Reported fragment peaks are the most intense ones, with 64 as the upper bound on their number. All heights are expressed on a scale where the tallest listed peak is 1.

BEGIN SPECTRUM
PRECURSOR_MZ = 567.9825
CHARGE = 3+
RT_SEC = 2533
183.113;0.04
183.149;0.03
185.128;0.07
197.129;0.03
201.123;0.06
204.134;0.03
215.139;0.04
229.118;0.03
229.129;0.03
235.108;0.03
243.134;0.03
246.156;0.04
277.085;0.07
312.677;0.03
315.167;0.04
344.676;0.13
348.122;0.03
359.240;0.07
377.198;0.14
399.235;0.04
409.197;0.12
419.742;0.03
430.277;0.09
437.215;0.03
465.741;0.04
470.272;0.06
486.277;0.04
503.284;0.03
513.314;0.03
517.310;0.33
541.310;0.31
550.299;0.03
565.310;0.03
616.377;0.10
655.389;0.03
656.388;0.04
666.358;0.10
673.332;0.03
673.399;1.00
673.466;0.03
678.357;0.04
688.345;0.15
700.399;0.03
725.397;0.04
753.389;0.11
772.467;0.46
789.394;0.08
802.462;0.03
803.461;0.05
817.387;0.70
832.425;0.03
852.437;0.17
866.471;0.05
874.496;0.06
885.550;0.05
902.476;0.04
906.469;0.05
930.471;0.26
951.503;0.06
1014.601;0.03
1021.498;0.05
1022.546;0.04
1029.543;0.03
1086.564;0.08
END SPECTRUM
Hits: {"RIEAAM(ox)ELVGVSALAR": 0.99}
Modified residues: oxidation on M6; Precursor mass error: +0.8 ppm; Share of listed intensity explained: 77%; Source protein: Putative ABC transporter ATP-binding protein CT0391 (CT0391, Q8KFD6)
Assigned peaks:
internal AL: 185.128
internal IE-CO: 215.139
y2-NH3: 229.129
internal IE: 243.134
y2: 246.156
internal M(ox)E: 277.085
internal GVSA: 315.167
b6^2: 344.676
internal AM(ox)E: 348.122
y3: 359.240
b3: 399.235
b7^2: 409.197
y4: 430.277
b8^2: 465.741
b4: 470.272
a5: 513.314
y5: 517.310
b5: 541.310
y6: 616.377
y7-H2O: 655.389
y7: 673.399
b6: 688.345
b7-CH4SO: 753.389
y8: 772.467
a7: 789.394
b7: 817.387
b8-CH4SO: 866.471
y9: 885.550
a8: 902.476
b8: 930.471
y10: 1014.601
b9: 1029.543
b10: 1086.564
Probable second peptide in the scan: IDDLQLFDR, charge 2, m/z 567.79; its peaks: b2 229.118, y3 437.215, y4 550.299, y5 678.357, y7 906.469, y8 1021.498

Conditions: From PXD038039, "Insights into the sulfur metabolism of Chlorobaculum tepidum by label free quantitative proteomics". The sample comes from Chlorobaculum tepidum TLS. Sample details: material: extracellular sulfur globules; time: 40 hours post incubation. Digest: trypsin. Fragmentation technique: HCD.